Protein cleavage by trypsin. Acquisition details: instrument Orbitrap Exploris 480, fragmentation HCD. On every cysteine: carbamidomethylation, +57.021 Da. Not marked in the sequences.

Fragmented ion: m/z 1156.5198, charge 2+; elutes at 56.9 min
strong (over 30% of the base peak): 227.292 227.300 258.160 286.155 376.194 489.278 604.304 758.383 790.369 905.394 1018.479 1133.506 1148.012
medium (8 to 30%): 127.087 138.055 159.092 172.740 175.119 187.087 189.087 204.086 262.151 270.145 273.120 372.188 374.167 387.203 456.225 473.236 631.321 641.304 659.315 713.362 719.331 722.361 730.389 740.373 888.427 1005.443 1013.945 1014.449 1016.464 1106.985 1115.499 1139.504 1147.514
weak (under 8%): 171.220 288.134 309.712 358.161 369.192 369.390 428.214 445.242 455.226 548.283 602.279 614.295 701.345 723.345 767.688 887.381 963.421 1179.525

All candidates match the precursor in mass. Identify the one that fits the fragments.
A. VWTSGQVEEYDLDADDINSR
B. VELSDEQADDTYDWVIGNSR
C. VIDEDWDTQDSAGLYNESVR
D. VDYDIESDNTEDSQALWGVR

(A)
Per candidate, the matched b and y ions number 19 for A, 4 for B, 4 for C and 3 for D.

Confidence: very high
Peak labels:
159.092  imm(W)
175.119  y1
189.087  TS internal
258.160  a2
262.151  y2
273.120  SGQ internal
286.155  b2
288.134  WT internal
358.161  VEE internal
369.192  b3-H2O
372.188  SGQV internal
374.167  TSGQ internal
376.194  y3
387.203  b3
456.225  b4-H2O
489.278  y4
604.304  y5
631.321  a6
641.304  b6-H2O
659.315  b6
719.331  y6
730.389  a7
740.373  b7-H2O
758.383  b7
790.369  y7
887.381  y8-H2O
905.394  y8
963.421  y17++
1013.945  y18++
1014.449  y18++ M+1
1016.464  b9
1018.479  y9
1106.985  y19++
1115.499  y10-H2O
1133.506  y10
1147.514  precursor-H2O++
1148.012  precursor-NH3++
1179.525  b10